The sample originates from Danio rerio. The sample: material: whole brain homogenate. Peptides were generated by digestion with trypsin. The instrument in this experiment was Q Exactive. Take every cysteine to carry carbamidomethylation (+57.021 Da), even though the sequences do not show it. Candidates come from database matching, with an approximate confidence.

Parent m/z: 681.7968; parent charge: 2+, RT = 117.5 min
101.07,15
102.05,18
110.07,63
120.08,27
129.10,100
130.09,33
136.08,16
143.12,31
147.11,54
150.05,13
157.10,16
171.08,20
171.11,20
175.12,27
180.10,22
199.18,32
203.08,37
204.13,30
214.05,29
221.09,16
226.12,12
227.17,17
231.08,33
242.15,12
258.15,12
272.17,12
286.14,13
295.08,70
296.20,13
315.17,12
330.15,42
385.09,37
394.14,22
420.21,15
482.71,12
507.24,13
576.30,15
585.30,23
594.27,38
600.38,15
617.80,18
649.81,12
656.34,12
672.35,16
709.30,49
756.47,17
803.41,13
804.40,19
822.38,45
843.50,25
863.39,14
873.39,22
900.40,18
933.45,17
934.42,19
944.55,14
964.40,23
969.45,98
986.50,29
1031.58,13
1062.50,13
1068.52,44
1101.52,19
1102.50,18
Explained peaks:
147.11: y1
204.13: y2
420.21: y4
507.24: y5
594.27: y6
709.30: y7
822.38: y8
969.45: y9
1068.52: y10
295.08: b2
394.14: b3
129.10: y1-H2O
130.09: y1-NH3
315.17: y3-H2O
231.08: b2-CH4SO
330.15: b3-CH4SO
102.05: immonium E
120.08: immonium F
Call: M(ox)M(ox)VFLDSSSEGK - confident
Mods: oxidation on M1 and oxidation on M2; Chemical formula: C56H91N13O22S2; Calculated monoisotopic mass: 1361.5843 Da; Mass error: -3.9 ppm; Explained intensity: 45%; Protein match: N-alpha-acetyltransferase 15, NatA auxiliary subunit a (naa15a, F1QE25); Species: Danio rerio; Observed mass: 1361.579 Da